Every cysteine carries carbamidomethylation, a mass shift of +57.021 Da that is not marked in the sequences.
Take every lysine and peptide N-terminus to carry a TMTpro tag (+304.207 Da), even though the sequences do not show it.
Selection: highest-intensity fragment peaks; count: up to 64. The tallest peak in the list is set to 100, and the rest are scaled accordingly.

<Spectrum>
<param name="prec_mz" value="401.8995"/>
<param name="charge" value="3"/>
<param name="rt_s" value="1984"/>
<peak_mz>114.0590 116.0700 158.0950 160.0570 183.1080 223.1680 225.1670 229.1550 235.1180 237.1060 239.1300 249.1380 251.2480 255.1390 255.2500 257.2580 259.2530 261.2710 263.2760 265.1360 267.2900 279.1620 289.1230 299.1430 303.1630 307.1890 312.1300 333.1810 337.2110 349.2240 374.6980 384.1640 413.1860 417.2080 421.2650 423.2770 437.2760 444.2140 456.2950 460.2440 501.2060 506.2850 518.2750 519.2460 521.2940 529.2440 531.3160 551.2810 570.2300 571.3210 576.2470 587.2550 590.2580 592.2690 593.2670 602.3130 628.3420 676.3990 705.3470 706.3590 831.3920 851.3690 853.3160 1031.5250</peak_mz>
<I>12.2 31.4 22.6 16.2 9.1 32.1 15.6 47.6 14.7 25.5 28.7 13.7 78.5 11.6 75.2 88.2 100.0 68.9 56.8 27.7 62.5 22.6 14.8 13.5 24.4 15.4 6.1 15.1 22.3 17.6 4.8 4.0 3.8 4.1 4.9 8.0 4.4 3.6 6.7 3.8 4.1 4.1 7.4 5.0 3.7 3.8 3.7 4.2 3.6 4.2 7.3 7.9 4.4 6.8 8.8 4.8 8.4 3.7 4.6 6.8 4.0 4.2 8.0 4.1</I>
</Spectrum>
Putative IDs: {"DRGDLAPR": "85%"}
Molecular formula: C44[13C]7H87N15[15N]2O16; Monoisotopic mass: 1202.6692 Da; Precursor error: +6.2 ppm; Share of listed intensity explained: 4%; Bonds covered: 3 of 7; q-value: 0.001; From protein: Ribonuclease H2 subunit B (Rnaseh2b, A0A061IKH0); Residues: 6-13; Protein's organism: Cricetulus griseus; Measured neutral mass: 1202.677 Da; Stretches of unproven order: D1-R2, L5-R8
Ions assigned: y1-NH3 = 158.0950, y6 = 628.3420, y4 = 456.2950, b4 2+ = 374.6980, y5 = 571.3210, b7-H2O 2+ = 506.2850

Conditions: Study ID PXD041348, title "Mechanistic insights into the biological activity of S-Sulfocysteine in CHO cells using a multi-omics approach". Sample origin: Cricetulus griseus. Sample details: run type: fraction series; strain: CHO-K1 GS; material: cells; extract: tryptic peptides, high pH reversed-phase fraction; fraction: fraction 1. Digestion enzyme: trypsin. Spectra were acquired on timsTOF Pro.